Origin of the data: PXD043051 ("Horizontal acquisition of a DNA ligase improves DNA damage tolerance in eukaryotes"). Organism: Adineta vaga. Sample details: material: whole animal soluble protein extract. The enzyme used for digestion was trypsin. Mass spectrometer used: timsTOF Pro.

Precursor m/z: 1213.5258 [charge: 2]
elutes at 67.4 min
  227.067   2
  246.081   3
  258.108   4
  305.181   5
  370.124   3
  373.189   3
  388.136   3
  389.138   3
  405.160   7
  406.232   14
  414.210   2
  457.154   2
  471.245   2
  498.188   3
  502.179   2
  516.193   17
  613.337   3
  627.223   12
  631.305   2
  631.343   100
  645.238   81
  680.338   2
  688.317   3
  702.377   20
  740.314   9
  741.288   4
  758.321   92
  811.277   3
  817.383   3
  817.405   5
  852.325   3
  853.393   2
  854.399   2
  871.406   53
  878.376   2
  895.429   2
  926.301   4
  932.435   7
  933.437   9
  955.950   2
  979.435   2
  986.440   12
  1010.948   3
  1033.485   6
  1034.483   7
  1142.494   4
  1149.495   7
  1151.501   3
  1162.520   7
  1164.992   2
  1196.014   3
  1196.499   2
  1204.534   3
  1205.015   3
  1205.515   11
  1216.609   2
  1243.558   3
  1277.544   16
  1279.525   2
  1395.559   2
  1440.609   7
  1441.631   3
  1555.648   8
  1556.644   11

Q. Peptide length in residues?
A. 21 amino acid residues.

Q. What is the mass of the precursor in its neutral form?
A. The neutral mass is 2425.037 Da, from (m/z − 1.00728) × 2.

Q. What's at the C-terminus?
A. Lysine (K)

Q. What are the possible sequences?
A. (ac)-TDEQELLDYDETDDAPQTGTK [high]

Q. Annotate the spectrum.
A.
631.34 y6
758.32 b6
645.24 b5
871.41 b7
702.38 y7
516.19 b4
1277.54 y12
406.23 y4
986.44 b8
627.22 b5-H2O
1556.64 y14 M+1
740.31 b6-H2O
1555.65 y14
1440.61 y13
932.44 y9
1162.52 y11
1034.48 y10 M+1
1149.50 b9
1033.49 y10
305.18 y3
817.41 y8
741.29 b6-NH3
258.11 internal EQ
613.34 y6-H2O
1204.53 p-H2O++
498.19 b4-H2O
1010.95 y18-H2O++
388.14 b3
1205.02 p-NH3++
370.12 b3-H2O
502.18 internal DEQE
854.40 b7-H2O M+1
853.39 b7-H2O
471.25 internal ELLD

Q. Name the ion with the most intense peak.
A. m/z 631.343 corresponds to y6, i.e. the last 6 residues (PQTGTK), charge 1+.

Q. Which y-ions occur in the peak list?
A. y3, y4, y6, y7, y8, y9, y10, y11, y12, y13 and y14.

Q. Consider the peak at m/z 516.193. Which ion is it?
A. Assignment for m/z 516.193: b4, i.e. the first 4 residues (TDEQ), charge 1+.